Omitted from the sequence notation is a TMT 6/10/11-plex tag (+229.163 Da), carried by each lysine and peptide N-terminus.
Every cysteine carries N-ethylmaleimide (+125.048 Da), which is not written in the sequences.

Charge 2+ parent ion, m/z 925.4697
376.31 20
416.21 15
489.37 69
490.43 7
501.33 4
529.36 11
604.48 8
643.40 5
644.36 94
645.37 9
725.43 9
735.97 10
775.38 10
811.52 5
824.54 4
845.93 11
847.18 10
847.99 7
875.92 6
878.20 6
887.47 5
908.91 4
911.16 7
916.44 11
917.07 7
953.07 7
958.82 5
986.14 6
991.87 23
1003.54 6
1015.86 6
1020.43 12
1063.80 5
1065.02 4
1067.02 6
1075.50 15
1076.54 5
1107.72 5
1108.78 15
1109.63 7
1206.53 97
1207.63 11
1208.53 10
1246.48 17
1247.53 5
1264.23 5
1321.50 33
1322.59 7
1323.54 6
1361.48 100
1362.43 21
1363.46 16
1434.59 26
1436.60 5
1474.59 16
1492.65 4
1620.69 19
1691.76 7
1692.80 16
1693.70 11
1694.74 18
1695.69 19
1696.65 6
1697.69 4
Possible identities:
1. WIDMCNEDIK 0.99
PTMs: only the fixed ones | Calculated monoisotopic mass: 1848.9156 Da | Bond coverage: 8 of 9 | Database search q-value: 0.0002 | Protein's organism: Mus musculus | Neutral mass: 1848.925 Da | Order not shown by the fragments: N6-E7
Ion assignments:
376.31 → y1
489.37 → y2
604.48 → y3
1075.50 → y6
1206.53 → y7
1321.50 → y8
1434.59 → y9
416.21 → b1
529.36 → b2
644.36 → b3
775.38 → b4
1003.54 → b5
1246.48 → b7
1361.48 → b8
1474.59 → b9
501.33 → a2
916.44 → parent-H2O²⁺
490.43 → y2 isotope
645.37 → b3 isotope
1076.54 → y6 isotope
1207.63 → y7 isotope
1247.53 → b7 isotope
1322.59 → y8 isotope
1362.43 → b8 isotope

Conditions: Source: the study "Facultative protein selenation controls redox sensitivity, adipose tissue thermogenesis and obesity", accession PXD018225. Species: Mus musculus. The study developed a mass spectrometric method to detect selenium incorporated into proteins in place of sulfur, focusing on thermogenic adipose tissue in mice. It examined facultative selenocysteine incorporation at cysteine sites such as UCP1 C253 and the effect of dietary selenium supplementation. Protease: trypsin. Spectra were acquired by CID fragmentation; the instrument was LTQ Orbitrap Velos. Fragment m/z values are accurate only to about 0.5.